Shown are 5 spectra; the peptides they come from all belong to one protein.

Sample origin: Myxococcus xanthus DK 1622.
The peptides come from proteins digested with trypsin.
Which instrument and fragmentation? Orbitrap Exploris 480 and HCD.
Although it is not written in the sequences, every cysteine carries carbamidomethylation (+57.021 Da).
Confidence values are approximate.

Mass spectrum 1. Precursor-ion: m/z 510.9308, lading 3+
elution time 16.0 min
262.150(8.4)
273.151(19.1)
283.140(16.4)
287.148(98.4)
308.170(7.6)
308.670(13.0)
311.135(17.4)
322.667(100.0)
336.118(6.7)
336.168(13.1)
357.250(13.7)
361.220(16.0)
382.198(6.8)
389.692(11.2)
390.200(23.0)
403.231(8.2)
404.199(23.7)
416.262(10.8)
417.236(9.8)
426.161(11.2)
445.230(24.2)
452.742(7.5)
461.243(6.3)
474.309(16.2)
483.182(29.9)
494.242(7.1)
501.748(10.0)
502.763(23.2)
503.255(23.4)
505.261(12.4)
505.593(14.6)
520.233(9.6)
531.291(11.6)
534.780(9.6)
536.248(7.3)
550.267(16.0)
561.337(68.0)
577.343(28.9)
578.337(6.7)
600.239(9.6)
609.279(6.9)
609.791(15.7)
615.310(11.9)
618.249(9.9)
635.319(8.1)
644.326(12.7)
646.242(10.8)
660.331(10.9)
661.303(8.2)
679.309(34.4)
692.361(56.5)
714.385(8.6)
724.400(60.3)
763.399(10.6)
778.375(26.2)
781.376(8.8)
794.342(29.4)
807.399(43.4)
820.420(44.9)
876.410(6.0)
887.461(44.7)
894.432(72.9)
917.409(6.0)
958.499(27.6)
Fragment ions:
y2+	262.150
b5++	287.148
b3+	308.170
b6++	322.667
y3+	361.220
b7++	404.199
a4+	417.236
b4+	445.230
parent-NH3+++	505.261
parent-NH3+++ 13C	505.593
y9-H2O++	534.780
y5+	561.337
b11++	635.319
b6+	644.326
y6+	724.400
y7+	887.461
y8+	958.499
ID: HVAHQAYYSLVSR
Reliability: 0.99
Could also be: none found
Further peaks fit a co-eluting peptide: ELVEM(+15.99)EVR (2+, m/z 510.76): y3+ 403.231, y4+ 550.267, y5+ 679.309, y6+ 778.375

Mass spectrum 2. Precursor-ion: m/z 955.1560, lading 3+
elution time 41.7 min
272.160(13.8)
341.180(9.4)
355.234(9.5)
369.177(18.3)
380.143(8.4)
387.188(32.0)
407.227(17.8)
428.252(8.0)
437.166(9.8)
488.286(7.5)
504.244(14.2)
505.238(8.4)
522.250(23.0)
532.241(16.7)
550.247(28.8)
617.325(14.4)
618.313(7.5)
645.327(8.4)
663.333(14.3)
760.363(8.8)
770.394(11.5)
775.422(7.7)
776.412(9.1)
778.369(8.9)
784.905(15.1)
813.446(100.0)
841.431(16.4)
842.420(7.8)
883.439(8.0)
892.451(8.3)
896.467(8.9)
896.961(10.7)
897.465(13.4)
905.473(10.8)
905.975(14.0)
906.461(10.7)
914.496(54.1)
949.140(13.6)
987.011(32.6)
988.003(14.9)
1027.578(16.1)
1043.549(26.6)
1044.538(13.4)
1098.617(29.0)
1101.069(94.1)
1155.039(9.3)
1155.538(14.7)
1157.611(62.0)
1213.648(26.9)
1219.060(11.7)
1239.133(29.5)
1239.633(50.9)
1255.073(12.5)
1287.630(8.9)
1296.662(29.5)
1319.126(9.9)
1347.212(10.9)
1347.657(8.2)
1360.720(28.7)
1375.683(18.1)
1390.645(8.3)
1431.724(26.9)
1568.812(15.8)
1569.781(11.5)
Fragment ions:
b3+	272.160
b4-H2O+	369.177
internal-TDY	380.143
b4+	387.188
y7++	407.227
internal-GTDY	437.166
y4+	488.286
b5-H2O+	532.241
b5+	550.247
y5+	617.325
b6-H2O+	645.327
b6+	663.333
b7-H2O+	760.363
b7+	778.369
y14++	784.905
y7+	813.446
b15++	883.439
y8-H2O+	896.467
y16-NH3++	896.961
y8-NH3+	897.465
y16++	905.473
y16++ 13C	905.975
y8+	914.496
parent-H2O+++	949.140
y17++	987.011
y9+	1027.578
y18++	1043.549
y10+	1098.617
y19++	1101.069
y20++	1157.611
y11+	1213.648
y21++	1239.133
y21++ 13C	1239.633
y22-H2O++	1287.630
y22++	1296.662
y12+	1360.720
y24++	1375.683
y13+	1431.724
y14+	1568.812
ID: LGTDYIDLYQLHAFDALTPVEEALR
Reliability: 0.99
Could also be: none found

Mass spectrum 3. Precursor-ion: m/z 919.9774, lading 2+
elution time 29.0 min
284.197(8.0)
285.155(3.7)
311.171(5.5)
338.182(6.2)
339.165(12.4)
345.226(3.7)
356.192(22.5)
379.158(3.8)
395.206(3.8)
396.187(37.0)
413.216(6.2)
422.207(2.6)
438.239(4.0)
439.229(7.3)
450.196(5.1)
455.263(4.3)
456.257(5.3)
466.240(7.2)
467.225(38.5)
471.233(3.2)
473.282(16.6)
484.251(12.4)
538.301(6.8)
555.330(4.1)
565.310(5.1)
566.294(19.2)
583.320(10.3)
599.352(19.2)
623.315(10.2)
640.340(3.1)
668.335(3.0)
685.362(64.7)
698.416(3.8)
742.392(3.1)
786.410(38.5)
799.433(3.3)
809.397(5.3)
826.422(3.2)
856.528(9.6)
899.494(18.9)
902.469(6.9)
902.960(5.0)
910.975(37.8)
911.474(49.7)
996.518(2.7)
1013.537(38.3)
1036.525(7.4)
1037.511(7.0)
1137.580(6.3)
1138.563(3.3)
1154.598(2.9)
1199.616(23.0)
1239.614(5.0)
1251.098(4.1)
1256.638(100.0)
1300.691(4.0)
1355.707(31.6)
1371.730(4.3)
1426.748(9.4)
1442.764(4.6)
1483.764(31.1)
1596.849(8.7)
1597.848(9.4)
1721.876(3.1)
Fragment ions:
internal-NLG	285.155
b3-H2O+	338.182
b3-NH3+	339.165
y3+	345.226
b3+	356.192
b4-H2O+	395.206
b4-NH3+	396.187
b4+	413.216
y4-NH3+	456.257
b5-H2O+	466.240
b5-NH3+	467.225
internal-GWNL	471.233
y4+	473.282
b5+	484.251
b6-H2O+	565.310
b6-NH3+	566.294
b6+	583.320
b7-NH3+	623.315
b7+	640.340
y6-NH3+	668.335
y6+	685.362
y14++	742.392
y7+	786.410
b8-NH3+	809.397
b8+	826.422
y8+	899.494
parent-H2O++	910.975
parent-NH3++	911.474
y9-NH3+	996.518
y9+	1013.537
b10-NH3+	1036.525
b11+	1154.598
y10+	1199.616
y11-NH3+	1239.614
y11+	1256.638
y12+	1355.707
y13+	1426.748
y14+	1483.764
y15+	1596.849
y15+ 13C	1597.848
ID: QNLGAVGWNLTPDQVAR
Reliability: 0.99
Could also be: none found

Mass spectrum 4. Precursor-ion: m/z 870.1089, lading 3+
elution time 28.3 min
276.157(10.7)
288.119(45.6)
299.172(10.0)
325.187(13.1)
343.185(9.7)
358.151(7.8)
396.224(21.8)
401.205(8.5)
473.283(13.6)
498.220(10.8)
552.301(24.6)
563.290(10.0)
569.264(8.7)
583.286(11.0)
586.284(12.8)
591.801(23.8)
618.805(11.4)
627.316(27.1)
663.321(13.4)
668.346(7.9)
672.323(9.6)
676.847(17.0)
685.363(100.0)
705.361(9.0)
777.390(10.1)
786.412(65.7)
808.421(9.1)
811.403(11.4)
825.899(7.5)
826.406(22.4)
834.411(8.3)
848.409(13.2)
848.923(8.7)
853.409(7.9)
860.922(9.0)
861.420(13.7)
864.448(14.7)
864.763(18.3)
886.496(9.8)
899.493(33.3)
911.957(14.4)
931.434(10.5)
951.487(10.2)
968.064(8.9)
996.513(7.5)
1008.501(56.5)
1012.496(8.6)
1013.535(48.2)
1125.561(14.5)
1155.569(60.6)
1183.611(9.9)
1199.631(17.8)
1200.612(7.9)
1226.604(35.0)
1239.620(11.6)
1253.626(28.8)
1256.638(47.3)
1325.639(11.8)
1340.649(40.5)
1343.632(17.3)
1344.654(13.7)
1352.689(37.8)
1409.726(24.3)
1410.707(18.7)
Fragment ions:
internal-QVA	299.172
y6++	343.185
internal-GWN	358.151
y4+	473.283
b9++	563.290
b10-NH3++	583.286
b10++	591.801
b11-NH3++	618.805
b11++	627.316
y6-NH3+	668.346
b12++	676.847
y6+	685.363
b13++	705.361
y7+	786.412
parent-NH3+++	864.448
y8+	899.493
b16++	911.957
y9-NH3+	996.513
b8+	1012.496
y9+	1013.535
b9+	1125.561
y10+	1199.631
y11-NH3+	1239.620
b11+	1253.626
y11+	1256.638
b12+	1352.689
b13+	1409.726
ID: NEEQLRQNLGAVGWNLTPDQVAR
Reliability: 0.99
Could also be: none found
Further peaks fit a co-eluting peptide: SEALNAFGNDAVYIEK (2+, m/z 870.92): y2+ 276.157, b3+ 288.119, b4+ 401.205, y4+ 552.301, b6+ 586.284, y9+ 1008.501, y10+ 1155.569, y11+ 1226.604, y12+ 1340.649

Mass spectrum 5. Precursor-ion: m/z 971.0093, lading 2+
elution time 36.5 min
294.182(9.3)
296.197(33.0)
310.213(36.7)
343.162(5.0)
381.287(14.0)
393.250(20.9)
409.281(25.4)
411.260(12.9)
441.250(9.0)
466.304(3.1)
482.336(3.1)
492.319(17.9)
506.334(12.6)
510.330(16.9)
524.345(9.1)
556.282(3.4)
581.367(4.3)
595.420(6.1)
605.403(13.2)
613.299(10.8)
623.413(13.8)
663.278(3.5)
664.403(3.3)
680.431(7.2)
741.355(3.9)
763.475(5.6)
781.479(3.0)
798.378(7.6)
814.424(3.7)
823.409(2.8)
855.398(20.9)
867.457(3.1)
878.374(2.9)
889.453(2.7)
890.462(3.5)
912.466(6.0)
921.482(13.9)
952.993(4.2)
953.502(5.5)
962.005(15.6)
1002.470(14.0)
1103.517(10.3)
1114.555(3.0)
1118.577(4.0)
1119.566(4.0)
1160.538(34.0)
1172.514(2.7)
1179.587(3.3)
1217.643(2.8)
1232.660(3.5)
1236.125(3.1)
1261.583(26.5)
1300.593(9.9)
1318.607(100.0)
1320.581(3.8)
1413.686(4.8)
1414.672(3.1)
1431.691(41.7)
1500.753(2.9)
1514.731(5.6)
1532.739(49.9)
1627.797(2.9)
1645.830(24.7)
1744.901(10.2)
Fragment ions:
y2+	294.182
b3+	296.197
internal-PVL	310.213
a4+	381.287
b4+	409.281
internal-PVLT	411.260
y3+	441.250
a5+	482.336
b5-H2O+	492.319
b5+	510.330
internal-PVLTL	524.345
y4+	556.282
internal-PVLTLG	581.367
a6+	595.420
b6-H2O+	605.403
y5+	613.299
b6+	623.413
b7+	680.431
y6+	741.355
b8-H2O+	763.475
b8+	781.479
y7+	798.378
y16++	823.409
y8+	855.398
y18-H2O++	912.466
y18++	921.482
parent-H2O++	962.005
y9+	1002.470
y10+	1103.517
y11+	1160.538
y12+	1261.583
y13-H2O+	1300.593
y13+	1318.607
y14-H2O+	1413.686
y14-NH3+	1414.672
y14+	1431.691
y15-H2O+	1514.731
y15+	1532.739
y16-H2O+	1627.797
y16+	1645.830
y17+	1744.901
ID: VPVLTLGTGTFGGQGDFFK
Reliability: 0.99
Could also be: none found

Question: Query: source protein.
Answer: Oxidoreductase, aldo/keto reductase family (MXAN_7043, Q1CWR7).

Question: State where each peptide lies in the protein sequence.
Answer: VPVLTLGTGTFGGQGDFFK (15-33), LGTDYIDLYQLHAFDALTPVEEALR (119-143), HVAHQAYYSLVSR (182-194), NEEQLRQNLGAVGWNLTPDQVAR (296-318), QNLGAVGWNLTPDQVAR (302-318).

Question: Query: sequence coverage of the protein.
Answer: 80 out of 348 residues (23%).